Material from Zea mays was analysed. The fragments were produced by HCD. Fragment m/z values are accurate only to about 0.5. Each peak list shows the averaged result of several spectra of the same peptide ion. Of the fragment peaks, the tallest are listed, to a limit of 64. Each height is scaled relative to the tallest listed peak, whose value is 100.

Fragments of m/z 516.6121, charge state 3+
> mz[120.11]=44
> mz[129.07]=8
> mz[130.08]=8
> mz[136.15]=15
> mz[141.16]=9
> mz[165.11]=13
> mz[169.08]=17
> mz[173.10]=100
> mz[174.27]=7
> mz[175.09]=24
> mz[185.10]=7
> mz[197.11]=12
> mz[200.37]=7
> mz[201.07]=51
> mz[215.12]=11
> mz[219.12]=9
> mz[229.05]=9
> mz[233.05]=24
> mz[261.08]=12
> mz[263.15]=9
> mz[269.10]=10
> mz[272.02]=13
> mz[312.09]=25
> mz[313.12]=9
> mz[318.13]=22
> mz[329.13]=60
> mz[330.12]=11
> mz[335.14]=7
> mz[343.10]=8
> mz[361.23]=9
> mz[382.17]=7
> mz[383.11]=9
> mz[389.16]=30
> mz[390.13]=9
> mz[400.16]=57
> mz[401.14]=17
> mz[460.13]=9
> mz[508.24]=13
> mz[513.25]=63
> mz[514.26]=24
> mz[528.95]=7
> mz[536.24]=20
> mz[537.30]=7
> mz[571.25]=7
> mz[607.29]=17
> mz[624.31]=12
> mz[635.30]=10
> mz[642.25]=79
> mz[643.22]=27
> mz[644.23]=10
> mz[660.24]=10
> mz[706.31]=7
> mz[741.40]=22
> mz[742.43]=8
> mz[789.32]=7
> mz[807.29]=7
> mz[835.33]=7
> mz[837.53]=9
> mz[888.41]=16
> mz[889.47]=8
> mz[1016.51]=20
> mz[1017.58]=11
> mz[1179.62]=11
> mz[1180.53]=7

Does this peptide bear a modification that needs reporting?
The answer is no.

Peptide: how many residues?
Peptide length = 15 residues.

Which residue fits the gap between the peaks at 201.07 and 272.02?
The spacing of 70.95 matches alanine (A), whose residue mass is 71.04.

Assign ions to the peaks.
y1 at 175.09, y3 at 329.13, y3 2+ at 165.11, y4 at 400.16, y5 at 513.25, y6 at 642.25, y7 at 741.40, y8 at 888.41, y10 at 1016.51, y11 at 1179.62, b2 at 201.07, b3 at 272.02, b4 2+ at 185.10, b7 at 660.24, b8 at 807.29, y3-NH3 at 312.09, y4-H2O at 382.17, y4-NH3 at 383.11, y6-H2O at 624.31, b6-H2O at 571.25, b8-H2O at 789.32, a2 at 173.10, imm. F at 120.11, imm. Y at 136.15, y4 M+1 at 401.14, y5 M+1 at 514.26, y6 M+1 at 643.22, y7 M+1 at 742.43, y8 M+1 at 889.47, y10 M+1 at 1017.58, y11 M+1 at 1180.53

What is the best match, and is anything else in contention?
SIAPYGAFVEIAPGR (almost certain, 99%)

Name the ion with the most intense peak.
The peak at m/z 173.10 is the ion a2, which here means the first 2 residues (SI), charge 1+, minus CO.

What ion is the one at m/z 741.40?
m/z 741.40 is assigned as y7, that is, the last 7 residues (VEIAPGR), charge 1+.